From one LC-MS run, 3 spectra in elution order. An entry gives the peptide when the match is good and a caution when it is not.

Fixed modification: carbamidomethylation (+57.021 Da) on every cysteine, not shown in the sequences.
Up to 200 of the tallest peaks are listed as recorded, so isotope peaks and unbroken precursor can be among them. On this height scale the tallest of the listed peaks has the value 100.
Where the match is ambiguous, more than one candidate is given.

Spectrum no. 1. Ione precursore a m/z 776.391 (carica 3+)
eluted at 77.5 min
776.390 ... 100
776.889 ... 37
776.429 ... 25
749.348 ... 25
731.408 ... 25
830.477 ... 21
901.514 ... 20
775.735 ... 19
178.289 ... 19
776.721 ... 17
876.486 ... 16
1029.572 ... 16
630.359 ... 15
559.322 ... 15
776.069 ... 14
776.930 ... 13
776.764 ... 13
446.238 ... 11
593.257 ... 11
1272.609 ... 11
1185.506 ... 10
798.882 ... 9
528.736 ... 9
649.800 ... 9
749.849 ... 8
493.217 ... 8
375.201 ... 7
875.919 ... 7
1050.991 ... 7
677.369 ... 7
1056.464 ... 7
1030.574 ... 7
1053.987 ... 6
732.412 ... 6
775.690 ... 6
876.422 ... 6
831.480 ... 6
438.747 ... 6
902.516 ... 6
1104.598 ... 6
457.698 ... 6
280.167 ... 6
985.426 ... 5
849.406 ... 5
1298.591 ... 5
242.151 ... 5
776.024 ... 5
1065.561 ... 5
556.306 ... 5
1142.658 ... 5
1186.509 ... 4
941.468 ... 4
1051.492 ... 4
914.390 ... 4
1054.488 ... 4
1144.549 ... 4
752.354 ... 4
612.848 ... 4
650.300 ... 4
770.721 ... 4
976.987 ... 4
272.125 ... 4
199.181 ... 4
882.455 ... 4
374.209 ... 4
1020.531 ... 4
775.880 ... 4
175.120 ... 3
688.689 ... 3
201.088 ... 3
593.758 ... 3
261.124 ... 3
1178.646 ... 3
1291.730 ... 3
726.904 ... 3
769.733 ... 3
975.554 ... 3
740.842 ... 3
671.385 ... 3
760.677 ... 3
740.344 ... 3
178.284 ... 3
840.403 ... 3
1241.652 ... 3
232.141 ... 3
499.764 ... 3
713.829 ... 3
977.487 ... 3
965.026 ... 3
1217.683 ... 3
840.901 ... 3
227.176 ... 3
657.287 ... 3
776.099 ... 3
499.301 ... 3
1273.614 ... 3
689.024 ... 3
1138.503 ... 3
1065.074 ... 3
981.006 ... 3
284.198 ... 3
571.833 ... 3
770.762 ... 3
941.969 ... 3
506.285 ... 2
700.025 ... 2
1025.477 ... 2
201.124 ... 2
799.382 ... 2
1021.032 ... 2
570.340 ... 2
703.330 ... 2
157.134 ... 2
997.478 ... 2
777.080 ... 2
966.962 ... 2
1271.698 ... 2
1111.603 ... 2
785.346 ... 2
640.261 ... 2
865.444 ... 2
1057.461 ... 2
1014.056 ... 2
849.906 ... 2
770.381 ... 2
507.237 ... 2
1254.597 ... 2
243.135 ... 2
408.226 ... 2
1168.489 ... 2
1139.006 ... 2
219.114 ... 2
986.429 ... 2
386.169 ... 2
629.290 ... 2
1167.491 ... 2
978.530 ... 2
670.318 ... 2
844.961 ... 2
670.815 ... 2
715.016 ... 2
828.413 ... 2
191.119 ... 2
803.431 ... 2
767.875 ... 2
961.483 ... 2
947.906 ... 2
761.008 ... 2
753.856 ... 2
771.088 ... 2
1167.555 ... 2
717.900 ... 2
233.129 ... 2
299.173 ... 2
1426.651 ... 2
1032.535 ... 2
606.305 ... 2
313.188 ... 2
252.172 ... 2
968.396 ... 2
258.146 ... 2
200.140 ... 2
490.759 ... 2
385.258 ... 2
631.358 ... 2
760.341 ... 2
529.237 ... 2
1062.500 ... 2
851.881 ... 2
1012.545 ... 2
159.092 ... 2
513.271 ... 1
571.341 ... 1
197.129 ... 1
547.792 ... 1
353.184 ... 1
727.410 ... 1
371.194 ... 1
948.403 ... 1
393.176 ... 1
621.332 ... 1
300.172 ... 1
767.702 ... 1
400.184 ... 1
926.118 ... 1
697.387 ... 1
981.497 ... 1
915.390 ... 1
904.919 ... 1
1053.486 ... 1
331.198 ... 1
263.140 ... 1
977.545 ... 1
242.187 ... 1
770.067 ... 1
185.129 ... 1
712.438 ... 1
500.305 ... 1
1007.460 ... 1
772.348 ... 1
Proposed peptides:
#1 QE[+14.0157]QQEQEAAELQAVTAIAE[+14.0157]GR | 50%
#2 QEQQE[+14.0157]QEAAELQAVTAIAE[+14.0157]GR | 40%
Positional isomers that this scan does not fully resolve.
Protein's organism: Escherichia coli
Fragment matches (first sequence): 175.12: y1+ | 232.14: y2+ | 272.13: b2+ | 280.17: y5++ | 299.17: int. QAV | 313.19: int. LQA | 353.18: int. ELQ-H2O | 371.19: int. ELQ | 375.20: y3+ | 386.17: int. QQE | 400.18: b3+ | 446.24: y4+ | 506.29: y10-H2O++ | 559.32: y5+ | 571.83: y11++ | 629.29: a5+ | 630.36: y6+ | 631.36: y6+ 13C | 640.26: b5-NH3+ | 657.29: b5+ | 731.41: y7+ | 732.41: y7+ 13C | 770.38: precursor-H2O+++ | 770.72: precursor-NH3+++ | 776.39: precursor+++ | 776.72: precursor+++ 13C | 785.35: b6+ | 830.48: y8+ | 831.48: y8+ 13C | 901.51: y9+ | 902.52: y9+ 13C | 914.39: b7+ | 915.39: b7+ 13C | 968.40: b8-NH3+ | 985.43: b8+ | 986.43: b8+ 13C | 1012.55: y10-NH3+ | 1029.57: y10+ | 1030.57: y10+ 13C | 1056.46: b9+ | 1057.46: b9+ 13C | 1142.66: y11+ | 1167.49: b10-H2O+ | 1168.49: b10-NH3+ | 1185.51: b10+ | 1186.51: b10+ 13C | 1271.70: y12+ | 1298.59: b11+ | 1426.65: b12+

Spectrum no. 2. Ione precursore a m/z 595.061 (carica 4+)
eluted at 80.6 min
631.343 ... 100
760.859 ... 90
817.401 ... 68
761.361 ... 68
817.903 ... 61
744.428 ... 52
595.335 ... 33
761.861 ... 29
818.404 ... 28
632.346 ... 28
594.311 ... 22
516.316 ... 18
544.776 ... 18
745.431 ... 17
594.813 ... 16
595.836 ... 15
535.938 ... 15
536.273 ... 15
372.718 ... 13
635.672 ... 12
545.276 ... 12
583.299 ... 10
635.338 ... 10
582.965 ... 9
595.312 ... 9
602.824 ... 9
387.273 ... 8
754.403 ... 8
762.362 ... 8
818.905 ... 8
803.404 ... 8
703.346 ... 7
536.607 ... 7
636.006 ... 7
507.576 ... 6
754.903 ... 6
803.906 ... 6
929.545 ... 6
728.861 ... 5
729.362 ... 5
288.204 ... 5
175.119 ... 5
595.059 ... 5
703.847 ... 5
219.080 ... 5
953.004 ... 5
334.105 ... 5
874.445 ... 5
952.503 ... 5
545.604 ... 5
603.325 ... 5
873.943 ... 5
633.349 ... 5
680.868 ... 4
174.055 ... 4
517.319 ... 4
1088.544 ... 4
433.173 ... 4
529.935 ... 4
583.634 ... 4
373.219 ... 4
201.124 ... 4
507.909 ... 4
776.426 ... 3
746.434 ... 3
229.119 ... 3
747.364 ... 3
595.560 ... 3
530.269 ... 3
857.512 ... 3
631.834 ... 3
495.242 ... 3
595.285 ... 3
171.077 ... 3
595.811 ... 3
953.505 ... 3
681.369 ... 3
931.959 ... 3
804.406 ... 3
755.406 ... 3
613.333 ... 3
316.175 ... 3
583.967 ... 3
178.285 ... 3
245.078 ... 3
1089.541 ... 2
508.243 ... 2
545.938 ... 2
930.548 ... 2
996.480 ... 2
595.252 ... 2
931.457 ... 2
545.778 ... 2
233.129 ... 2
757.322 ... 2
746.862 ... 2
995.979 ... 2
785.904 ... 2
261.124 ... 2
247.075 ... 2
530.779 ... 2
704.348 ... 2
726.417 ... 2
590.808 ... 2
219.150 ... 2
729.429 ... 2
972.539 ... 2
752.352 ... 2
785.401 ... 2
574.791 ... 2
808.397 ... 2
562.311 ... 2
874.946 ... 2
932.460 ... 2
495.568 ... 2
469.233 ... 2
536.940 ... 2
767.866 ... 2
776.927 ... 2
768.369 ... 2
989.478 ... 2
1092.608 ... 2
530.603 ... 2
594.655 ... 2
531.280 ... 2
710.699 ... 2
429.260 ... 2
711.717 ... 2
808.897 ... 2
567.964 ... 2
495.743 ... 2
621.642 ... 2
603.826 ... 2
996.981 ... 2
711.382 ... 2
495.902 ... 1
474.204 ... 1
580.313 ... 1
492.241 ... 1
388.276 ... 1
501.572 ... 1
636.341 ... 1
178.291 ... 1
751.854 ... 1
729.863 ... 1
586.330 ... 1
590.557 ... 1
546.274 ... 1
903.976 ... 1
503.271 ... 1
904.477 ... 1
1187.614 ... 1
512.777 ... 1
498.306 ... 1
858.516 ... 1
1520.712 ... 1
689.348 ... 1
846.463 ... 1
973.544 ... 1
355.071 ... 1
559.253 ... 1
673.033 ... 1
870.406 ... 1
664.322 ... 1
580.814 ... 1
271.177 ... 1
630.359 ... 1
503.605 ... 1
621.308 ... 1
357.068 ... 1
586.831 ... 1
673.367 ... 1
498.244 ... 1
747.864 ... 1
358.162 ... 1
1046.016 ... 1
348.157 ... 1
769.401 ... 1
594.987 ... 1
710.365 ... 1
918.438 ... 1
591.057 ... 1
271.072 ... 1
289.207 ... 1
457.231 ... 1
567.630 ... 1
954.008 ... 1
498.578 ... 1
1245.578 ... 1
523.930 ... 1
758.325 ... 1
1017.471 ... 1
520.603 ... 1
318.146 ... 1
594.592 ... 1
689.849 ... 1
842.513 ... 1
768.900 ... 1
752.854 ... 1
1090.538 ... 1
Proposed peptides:
#1 KM[+15.9949]VEREEAVVW[+31.9898]DILDEVIR | 90%
Modifications: oxidation on M2 and dioxidation on W11 | Molecular formula: C103H169N27O35S | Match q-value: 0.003 | Protein's organism: Escherichia coli
Fragment matches: 175.12: y1+ | 201.12: int. VE-CO | 229.12: int. VE | 245.08: int. DE | 271.18: y2-NH3+ | 288.20: y2+ | 289.21: y2+ 13C | 316.18: y5++ | 318.15: int. VW[+31.9898] | 334.11: int. W[+31.9898]D | 358.16: int. LDE | 372.72: y6++ | 373.22: y6++ 13C | 387.27: y3+ | 388.28: y3+ 13C | 429.26: y7++ | 433.17: int. VW[+31.9898]D | 457.23: int. DILD | 469.23: b11+++ | 495.24: b8++ | 495.74: b8++ 13C | 498.31: y4-H2O+ | 507.58: b12+++ | 507.91: b12+++ 13C | 508.24: b12+++ 13C2 | 516.32: y4+ | 517.32: y4+ 13C | 544.78: b9++ | 545.28: b9++ 13C | 545.78: b9++ 13C2 | 582.97: b14+++ | 583.30: b14+++ 13C | 583.63: b14+++ 13C2 | 583.97: b14+++ 13C3 | 590.56: precursor-H2O++++ | 590.81: precursor-NH3++++ | 591.06: precursor-NH3++++ 13C | 595.06: precursor++++ | 595.31: precursor++++ 13C | 595.56: precursor++++ 13C2 | 595.81: precursor++++ 13C3 | 613.33: y5-H2O+ | 621.31: b15+++ | 621.64: b15+++ 13C | 631.34: y5+ | 632.35: y5+ 13C | 633.35: y5+ 13C2 | 664.32: b16+++ | 703.35: b11++ | 703.85: b11++ 13C | 704.35: b11++ 13C2 | 726.42: y6-H2O+ | 744.43: y6+ | 745.43: y6+ 13C | 746.43: y6+ 13C2 | 751.85: b12-H2O++ | 752.35: b12-NH3++ | 752.85: b12-NH3++ 13C | 760.86: b12++ | 761.36: b12++ 13C | 761.86: b12++ 13C2 | 762.36: b12++ 13C3 | 808.40: b13-H2O++ | 808.90: b13-H2O++ 13C | 817.40: b13++ | 817.90: b13++ 13C | 818.40: b13++ 13C2 | 818.91: b13++ 13C3 | 857.51: y7+ | 858.52: y7+ 13C | 873.94: b14++ | 874.45: b14++ 13C | 874.95: b14++ 13C2 | 918.44: b7+ | 931.46: b15++ | 931.96: b15++ 13C | 932.46: b15++ 13C2 | 972.54: y8+ | 973.54: y8+ 13C | 989.48: b8+ | 995.98: b16++ | 996.48: b16++ 13C | 996.98: b16++ 13C2 | 1088.54: b9+ | 1089.54: b9+ 13C | 1090.54: b9+ 13C2 | 1187.61: b10+ | 1520.71: b12+

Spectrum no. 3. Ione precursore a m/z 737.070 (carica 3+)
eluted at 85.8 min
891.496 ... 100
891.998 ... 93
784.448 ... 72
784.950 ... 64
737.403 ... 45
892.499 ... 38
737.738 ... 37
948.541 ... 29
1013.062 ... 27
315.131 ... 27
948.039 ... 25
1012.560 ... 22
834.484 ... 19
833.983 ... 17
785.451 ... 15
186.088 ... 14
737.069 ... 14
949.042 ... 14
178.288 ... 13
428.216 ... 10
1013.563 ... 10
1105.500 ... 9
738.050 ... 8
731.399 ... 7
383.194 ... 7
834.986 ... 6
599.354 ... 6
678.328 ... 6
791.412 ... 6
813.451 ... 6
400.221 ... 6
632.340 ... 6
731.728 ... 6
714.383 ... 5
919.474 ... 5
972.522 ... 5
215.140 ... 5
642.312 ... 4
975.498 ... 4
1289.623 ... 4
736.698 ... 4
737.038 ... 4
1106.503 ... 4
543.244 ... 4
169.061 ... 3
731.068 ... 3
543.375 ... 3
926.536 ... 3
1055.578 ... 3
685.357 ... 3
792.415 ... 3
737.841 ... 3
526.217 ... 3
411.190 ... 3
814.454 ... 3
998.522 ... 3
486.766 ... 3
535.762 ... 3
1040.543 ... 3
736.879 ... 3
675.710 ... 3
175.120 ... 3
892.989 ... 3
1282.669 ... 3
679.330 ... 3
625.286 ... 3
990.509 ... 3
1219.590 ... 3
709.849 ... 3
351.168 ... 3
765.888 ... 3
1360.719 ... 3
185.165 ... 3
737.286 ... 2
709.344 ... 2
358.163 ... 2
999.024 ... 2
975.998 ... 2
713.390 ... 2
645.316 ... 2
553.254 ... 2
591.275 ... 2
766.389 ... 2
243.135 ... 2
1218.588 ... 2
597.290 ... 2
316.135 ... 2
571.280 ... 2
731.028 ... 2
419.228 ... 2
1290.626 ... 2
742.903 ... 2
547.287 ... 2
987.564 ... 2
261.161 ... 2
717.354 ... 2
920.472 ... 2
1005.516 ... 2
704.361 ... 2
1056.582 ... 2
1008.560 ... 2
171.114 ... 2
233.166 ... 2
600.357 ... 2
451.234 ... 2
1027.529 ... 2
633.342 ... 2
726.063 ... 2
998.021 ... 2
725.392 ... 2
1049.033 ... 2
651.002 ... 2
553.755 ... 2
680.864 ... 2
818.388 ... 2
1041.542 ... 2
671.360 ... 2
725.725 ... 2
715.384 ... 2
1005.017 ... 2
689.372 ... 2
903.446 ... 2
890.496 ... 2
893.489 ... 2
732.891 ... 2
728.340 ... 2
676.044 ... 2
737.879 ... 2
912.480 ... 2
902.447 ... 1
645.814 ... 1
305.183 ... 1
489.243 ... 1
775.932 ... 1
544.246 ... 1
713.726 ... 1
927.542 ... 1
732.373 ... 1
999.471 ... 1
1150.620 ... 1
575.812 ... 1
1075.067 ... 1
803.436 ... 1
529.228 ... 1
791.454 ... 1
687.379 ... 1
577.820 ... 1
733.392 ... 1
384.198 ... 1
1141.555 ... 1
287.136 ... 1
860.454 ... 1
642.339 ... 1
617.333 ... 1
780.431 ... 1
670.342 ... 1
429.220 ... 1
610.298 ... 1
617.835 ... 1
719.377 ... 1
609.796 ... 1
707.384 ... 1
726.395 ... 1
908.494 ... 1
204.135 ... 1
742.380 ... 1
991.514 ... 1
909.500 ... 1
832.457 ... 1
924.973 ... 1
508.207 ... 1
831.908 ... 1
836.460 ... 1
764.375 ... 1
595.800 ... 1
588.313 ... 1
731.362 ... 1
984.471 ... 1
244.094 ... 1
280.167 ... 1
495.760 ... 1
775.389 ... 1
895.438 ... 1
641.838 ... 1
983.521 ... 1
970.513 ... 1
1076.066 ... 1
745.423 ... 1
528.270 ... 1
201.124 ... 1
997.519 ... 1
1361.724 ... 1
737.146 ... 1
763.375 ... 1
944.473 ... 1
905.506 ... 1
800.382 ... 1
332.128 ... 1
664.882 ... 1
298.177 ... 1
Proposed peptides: no peptide assigned

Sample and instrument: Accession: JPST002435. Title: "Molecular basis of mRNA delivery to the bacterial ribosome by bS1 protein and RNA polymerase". Sample species: Escherichia coli. Whole-cell cross-linking of E. coli, RpoB pull-down, digestion, peptide size-exclusion chromatography fractionation; LC-MS/MS on Orbitrap Fusion Lumos. Recorded for this sample: fraction: peptide SEC fraction 8. Enzymatic digestion was performed using trypsin. Instrument: Orbitrap Fusion Lumos (fragmentation by HCD).